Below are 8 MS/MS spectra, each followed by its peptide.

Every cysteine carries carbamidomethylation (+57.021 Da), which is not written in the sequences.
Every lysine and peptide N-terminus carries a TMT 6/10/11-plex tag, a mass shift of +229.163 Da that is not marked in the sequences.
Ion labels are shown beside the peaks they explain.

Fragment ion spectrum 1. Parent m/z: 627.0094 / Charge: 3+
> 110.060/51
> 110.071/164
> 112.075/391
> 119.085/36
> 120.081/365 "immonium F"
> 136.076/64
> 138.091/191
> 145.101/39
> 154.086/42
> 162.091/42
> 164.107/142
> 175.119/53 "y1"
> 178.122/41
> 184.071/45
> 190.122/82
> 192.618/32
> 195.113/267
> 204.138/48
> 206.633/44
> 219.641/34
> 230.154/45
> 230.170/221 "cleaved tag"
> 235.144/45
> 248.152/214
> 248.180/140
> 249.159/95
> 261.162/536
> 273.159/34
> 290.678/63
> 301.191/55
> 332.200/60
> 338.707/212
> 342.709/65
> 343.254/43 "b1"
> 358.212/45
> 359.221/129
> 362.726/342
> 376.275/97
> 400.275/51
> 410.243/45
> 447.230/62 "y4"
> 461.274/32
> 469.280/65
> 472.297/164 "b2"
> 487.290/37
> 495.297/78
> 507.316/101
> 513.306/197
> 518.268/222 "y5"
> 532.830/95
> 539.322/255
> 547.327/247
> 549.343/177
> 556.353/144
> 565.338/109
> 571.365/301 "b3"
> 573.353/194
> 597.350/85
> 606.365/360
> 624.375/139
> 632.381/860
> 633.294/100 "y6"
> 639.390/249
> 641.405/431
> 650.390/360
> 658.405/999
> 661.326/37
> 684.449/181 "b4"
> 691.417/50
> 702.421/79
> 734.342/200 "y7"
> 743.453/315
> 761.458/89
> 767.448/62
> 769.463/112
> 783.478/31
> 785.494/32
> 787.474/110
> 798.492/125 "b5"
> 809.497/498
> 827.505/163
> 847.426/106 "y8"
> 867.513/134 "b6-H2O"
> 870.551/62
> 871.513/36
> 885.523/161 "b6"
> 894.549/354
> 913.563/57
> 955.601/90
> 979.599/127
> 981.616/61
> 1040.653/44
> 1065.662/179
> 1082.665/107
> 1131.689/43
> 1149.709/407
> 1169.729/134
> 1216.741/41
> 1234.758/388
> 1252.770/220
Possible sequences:
* LEVINSFLTDASQGR 0.90
Backbone bonds with an ion: 12 of 14; Source protein: Protein LRATD2 (LRATD2, Q96KN1); Taxon: Homo sapiens; Stretches of unproven order: S12-G14

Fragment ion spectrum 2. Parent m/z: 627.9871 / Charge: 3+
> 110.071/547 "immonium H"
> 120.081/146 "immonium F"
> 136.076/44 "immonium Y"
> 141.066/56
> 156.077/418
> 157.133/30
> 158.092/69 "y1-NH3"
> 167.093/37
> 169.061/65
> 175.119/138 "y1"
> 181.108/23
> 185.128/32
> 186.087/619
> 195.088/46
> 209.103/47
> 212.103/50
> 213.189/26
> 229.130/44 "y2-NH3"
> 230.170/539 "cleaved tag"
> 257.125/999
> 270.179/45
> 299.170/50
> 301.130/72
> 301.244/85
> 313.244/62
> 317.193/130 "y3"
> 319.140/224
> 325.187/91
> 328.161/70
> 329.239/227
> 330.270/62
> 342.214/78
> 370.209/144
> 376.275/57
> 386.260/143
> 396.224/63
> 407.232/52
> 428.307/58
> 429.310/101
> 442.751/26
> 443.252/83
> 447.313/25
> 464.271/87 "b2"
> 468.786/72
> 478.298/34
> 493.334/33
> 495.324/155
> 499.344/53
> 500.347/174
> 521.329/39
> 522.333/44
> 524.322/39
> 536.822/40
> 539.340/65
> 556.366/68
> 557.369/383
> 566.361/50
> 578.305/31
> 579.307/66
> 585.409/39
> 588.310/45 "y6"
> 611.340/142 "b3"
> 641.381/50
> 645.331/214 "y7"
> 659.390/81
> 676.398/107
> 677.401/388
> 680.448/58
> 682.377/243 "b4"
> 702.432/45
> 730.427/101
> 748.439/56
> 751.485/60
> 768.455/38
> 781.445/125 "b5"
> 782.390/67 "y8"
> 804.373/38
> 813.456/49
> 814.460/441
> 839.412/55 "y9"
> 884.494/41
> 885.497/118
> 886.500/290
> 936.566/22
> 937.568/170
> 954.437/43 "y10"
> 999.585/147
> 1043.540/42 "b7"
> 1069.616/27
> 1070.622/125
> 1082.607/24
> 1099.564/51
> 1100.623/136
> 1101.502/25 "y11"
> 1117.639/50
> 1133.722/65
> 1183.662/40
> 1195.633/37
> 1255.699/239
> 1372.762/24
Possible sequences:
* AYFAVFDGHGGVDAAR 0.99
Backbone bonds with an ion: 11 of 15; Source protein: Protein phosphatase 1F (PPM1F, P49593); Taxon: Homo sapiens; Stretches of unproven order: A1-Y2, G11-D13

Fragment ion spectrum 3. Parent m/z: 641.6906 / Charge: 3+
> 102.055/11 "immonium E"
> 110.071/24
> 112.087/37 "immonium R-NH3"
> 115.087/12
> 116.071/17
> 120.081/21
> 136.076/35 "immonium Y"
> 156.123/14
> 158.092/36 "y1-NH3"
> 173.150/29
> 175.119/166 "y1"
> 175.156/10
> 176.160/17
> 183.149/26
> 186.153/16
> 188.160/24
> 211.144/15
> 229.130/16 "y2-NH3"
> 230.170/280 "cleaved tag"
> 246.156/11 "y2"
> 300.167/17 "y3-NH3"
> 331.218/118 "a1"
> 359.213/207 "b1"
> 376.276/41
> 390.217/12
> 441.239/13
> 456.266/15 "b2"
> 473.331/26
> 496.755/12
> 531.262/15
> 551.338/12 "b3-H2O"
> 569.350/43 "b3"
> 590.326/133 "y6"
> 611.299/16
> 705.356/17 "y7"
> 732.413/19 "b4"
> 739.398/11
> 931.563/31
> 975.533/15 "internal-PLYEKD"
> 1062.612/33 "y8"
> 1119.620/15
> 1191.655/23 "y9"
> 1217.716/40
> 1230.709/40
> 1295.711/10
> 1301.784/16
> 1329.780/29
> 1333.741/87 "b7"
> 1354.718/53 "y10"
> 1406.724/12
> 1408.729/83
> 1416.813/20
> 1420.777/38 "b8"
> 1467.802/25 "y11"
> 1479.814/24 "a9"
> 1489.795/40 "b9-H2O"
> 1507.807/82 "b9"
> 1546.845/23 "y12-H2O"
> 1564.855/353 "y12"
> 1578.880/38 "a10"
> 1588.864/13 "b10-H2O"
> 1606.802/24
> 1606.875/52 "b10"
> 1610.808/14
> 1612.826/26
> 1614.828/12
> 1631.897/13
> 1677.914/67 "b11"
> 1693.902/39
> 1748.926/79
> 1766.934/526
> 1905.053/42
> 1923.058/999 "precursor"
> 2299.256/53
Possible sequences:
* EPLYEKDSSVAAR 0.99
Backbone bonds with an ion: 12 of 12; Source protein: Cleavage and polyadenylation specificity factor subunit 5 (NUDT21, O43809); Taxon: Homo sapiens; Stretches of unproven order: none

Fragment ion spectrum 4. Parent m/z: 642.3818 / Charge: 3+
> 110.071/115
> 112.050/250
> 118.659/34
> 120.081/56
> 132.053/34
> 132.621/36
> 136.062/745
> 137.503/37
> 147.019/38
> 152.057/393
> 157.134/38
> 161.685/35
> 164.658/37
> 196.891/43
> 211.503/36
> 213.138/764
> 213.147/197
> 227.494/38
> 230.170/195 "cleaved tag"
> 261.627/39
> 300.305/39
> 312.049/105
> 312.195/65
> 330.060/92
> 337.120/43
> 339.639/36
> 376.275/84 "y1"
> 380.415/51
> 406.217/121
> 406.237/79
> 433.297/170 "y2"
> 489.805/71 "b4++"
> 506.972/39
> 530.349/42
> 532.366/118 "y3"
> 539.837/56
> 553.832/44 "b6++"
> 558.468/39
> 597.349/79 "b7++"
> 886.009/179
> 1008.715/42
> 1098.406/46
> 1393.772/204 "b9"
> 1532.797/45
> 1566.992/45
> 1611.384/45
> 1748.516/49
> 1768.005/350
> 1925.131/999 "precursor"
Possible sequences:
* VKYEGASAEVGK 0.90
Backbone bonds with an ion: 6 of 11; Source protein: Uveal autoantigen with coiled-coil domains and ankyrin repeats (UACA, Q9BZF9); Taxon: Homo sapiens; Stretches of unproven order: V1-E4, G5-A6, A8-E9

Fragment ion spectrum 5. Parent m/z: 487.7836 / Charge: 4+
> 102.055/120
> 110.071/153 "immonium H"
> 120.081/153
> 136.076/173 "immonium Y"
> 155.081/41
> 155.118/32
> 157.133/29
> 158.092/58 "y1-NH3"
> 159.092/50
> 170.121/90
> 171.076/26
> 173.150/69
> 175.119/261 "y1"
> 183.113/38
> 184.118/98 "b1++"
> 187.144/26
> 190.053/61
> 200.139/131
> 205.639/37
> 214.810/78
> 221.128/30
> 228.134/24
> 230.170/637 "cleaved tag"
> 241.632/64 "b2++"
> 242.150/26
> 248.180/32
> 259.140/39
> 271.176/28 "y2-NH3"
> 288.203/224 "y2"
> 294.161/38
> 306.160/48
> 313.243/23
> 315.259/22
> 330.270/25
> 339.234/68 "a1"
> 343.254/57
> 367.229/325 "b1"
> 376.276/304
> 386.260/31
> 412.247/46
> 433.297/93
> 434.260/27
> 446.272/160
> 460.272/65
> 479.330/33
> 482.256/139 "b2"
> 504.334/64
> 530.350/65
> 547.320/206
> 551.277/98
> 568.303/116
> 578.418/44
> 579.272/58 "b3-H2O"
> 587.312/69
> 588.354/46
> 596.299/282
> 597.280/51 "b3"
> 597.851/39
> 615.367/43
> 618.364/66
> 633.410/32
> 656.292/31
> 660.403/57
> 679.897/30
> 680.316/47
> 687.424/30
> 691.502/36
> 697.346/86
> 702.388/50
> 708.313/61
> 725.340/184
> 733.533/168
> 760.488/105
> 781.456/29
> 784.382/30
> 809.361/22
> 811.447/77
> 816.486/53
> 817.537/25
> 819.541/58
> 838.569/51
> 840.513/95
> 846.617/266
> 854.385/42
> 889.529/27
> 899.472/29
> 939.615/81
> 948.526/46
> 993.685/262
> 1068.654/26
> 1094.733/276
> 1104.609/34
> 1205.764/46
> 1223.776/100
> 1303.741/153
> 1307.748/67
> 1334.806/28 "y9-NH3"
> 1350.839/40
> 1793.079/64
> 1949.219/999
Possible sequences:
* HDDYLVM[Oxidation]LKAIR 0.90
Backbone bonds with an ion: 5 of 11; Source protein: RNA transcription, translation and transport factor protein (RTRAF, Q9Y224); Taxon: Homo sapiens; Stretches of unproven order: Y4-A10

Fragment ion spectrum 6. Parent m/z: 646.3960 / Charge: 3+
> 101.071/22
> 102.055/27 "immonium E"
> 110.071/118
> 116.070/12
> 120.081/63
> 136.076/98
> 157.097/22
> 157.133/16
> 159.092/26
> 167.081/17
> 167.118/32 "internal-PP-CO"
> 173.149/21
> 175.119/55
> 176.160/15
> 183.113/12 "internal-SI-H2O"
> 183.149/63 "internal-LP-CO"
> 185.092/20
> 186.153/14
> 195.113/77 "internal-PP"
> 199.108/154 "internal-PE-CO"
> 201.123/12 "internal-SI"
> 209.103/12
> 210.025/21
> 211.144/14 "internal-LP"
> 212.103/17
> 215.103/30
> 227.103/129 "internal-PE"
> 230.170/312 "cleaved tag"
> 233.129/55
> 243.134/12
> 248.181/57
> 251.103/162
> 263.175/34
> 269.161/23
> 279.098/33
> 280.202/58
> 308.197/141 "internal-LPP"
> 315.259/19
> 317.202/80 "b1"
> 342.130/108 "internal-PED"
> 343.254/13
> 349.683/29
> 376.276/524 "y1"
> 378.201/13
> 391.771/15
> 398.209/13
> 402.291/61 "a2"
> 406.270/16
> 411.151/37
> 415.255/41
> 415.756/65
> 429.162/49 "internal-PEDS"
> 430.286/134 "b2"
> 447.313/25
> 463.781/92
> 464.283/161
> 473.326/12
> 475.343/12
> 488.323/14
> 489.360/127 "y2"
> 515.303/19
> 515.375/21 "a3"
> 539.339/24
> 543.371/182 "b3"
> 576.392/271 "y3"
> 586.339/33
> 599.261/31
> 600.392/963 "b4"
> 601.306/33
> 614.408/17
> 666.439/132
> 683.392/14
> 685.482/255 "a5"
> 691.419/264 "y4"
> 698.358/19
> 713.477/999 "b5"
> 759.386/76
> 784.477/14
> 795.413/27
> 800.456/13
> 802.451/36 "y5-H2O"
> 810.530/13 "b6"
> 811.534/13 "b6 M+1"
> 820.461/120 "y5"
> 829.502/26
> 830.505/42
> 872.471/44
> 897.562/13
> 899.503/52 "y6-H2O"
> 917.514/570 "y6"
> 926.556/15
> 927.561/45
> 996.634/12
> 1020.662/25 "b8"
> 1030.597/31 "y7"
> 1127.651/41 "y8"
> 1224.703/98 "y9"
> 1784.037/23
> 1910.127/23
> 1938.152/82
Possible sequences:
* SILGLPPLPEDSIK 0.99
Backbone bonds with an ion: 13 of 13; Source protein: Striatin-interacting protein 1 (STRIP1, Q5VSL9); Taxon: Homo sapiens; Stretches of unproven order: none

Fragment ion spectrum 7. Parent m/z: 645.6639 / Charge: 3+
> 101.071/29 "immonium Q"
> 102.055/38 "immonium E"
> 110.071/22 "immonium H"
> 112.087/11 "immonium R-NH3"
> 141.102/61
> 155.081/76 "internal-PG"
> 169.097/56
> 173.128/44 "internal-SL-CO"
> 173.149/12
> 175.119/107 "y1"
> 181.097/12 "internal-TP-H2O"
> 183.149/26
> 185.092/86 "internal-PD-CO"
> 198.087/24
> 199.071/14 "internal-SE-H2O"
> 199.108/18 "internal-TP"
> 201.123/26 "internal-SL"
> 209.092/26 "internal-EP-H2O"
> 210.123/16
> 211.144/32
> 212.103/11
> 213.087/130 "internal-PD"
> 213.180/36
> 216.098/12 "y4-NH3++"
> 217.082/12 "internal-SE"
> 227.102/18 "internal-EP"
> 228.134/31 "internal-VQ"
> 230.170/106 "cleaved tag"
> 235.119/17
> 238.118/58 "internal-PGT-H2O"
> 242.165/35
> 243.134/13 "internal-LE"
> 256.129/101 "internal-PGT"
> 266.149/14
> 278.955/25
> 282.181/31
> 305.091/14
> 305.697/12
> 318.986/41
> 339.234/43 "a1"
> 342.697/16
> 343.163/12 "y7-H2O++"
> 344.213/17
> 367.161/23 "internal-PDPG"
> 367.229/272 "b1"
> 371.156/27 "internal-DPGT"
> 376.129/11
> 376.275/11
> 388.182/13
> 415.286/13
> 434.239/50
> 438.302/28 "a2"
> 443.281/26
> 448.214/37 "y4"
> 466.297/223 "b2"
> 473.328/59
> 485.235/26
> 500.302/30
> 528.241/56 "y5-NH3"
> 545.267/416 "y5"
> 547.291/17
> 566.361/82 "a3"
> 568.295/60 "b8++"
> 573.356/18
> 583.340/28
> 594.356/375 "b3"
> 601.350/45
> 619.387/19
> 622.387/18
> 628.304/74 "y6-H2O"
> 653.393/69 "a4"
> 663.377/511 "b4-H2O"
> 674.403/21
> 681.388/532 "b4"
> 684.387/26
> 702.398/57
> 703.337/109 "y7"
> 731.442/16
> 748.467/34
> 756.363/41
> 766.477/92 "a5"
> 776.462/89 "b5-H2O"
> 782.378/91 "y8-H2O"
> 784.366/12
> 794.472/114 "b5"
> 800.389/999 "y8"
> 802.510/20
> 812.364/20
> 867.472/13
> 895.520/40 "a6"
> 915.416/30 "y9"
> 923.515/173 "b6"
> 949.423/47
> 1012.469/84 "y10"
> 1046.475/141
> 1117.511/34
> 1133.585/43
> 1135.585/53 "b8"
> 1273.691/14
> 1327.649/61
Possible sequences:
* HVQSLEPDPGTPGSER 0.99
Backbone bonds with an ion: 12 of 15; Source protein: ADP-ribosylhydrolase ARH3 (ADPRS, Q9NX46); Taxon: Homo sapiens; Stretches of unproven order: G10-T11, G13-E15

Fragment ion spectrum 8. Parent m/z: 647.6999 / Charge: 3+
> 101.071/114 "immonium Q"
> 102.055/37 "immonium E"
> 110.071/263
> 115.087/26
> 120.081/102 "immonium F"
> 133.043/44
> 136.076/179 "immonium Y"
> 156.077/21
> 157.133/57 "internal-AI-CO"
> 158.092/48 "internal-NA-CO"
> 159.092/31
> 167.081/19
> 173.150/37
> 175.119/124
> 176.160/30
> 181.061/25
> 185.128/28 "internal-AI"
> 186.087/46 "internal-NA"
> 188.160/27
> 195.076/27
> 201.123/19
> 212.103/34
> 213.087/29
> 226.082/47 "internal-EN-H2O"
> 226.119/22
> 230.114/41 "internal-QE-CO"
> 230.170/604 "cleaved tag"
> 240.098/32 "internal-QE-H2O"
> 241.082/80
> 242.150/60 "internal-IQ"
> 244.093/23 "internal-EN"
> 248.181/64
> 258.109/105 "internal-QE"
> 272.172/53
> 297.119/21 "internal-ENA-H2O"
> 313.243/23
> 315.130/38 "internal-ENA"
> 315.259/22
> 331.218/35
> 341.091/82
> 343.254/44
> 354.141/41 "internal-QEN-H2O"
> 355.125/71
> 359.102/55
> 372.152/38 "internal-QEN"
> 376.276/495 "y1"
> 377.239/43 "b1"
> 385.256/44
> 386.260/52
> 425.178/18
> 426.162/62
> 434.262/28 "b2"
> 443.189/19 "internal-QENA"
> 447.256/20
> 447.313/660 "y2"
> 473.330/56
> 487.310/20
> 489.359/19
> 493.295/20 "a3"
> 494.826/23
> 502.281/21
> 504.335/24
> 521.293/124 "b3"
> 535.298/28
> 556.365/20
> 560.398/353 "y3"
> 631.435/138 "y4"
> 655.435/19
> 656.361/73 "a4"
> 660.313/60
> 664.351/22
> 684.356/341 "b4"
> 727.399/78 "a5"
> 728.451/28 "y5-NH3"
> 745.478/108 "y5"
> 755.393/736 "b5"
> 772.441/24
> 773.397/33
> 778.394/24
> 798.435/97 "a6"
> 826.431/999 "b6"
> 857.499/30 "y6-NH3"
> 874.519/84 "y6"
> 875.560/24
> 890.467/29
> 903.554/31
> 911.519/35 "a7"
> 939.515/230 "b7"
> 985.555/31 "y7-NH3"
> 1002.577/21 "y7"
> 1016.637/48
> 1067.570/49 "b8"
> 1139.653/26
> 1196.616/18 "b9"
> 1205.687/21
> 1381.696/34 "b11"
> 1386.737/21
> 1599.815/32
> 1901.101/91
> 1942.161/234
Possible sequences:
* FGSYAAIQENALAK 0.99
Backbone bonds with an ion: 13 of 13; Source protein: Phospholipase D1 (PLD1, Q13393); Taxon: Homo sapiens; Stretches of unproven order: none

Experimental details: In terms of species, the sample is from Homo sapiens. Proteolysis was carried out with trypsin. Acquisition was done on Q Exactive HF-X. These are deconvoluted peaks, so an ion of higher charge, the precursor included, can appear at its 1+ m/z.